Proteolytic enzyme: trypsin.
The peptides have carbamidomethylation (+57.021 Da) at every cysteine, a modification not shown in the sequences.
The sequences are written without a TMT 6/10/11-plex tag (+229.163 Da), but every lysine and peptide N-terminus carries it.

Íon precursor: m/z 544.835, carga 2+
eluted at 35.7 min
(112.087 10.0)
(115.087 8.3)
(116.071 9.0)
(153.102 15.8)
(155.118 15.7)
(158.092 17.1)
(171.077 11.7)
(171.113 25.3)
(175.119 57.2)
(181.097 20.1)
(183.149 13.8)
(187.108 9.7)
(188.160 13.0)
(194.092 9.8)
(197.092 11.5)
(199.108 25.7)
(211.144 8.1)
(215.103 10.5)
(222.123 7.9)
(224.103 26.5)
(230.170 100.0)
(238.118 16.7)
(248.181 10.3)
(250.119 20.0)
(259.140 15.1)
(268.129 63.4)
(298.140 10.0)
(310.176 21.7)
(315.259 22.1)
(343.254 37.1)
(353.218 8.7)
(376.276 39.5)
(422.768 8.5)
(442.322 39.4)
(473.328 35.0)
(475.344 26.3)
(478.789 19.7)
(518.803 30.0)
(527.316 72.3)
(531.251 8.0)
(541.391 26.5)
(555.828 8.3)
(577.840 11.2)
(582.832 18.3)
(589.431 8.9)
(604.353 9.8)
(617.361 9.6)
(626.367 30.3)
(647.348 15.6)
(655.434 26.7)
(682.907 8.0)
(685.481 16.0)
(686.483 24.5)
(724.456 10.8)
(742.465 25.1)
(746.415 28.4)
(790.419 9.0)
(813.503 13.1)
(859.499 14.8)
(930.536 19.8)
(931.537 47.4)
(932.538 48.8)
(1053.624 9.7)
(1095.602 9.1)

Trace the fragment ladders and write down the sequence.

The precursor is at m/z 544.835, its charge is 2+, and its neutral mass is 1087.655 Da.

y fragments, read from the C-terminus, starting with one water and one proton (19.018):
y1 175.119: +156.101 = R
y(n) 647.348: +472.229 = a stretch of undetermined residues
y(n) 746.415: +99.067 = V
The last y ion falls 342.25 short of MH+, which corresponds to L/I with the terminal +229.16

b ions, from the N-terminus, starting at a proton (1.007):
b1 343.254: +342.247 = L/I with the terminal +229.16
b2 442.322: +99.068 = V
b3 541.391: +99.069 = V
b4 655.434: +114.043 = N
b5 742.465: +87.031 = S
b6 813.503: +71.038 = A
Mass difference, last b ion to MH+ minus H2O: 257.15 = a mass that would fit R + T

Between the cleavages of b 813.503 and y 175.119, by the precursor mass: 101.05 = T

The matched peptide reads LVVNSATR and has a calculated mass of 1087.655 Da. Caveat: nothing in these steps tells L from I.

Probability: 99%
Interpreted peaks:
112.087: R-NH3 immonium
158.092: y1-NH3
175.119: y1
230.170: whole tag
259.140: y2-NH3
315.259: a1
343.254: b1
442.322: b2
531.251: y5-NH3
541.391: b3
647.348: y6
655.434: b4
724.456: b5-H2O
742.465: b5
746.415: y7
813.503: b6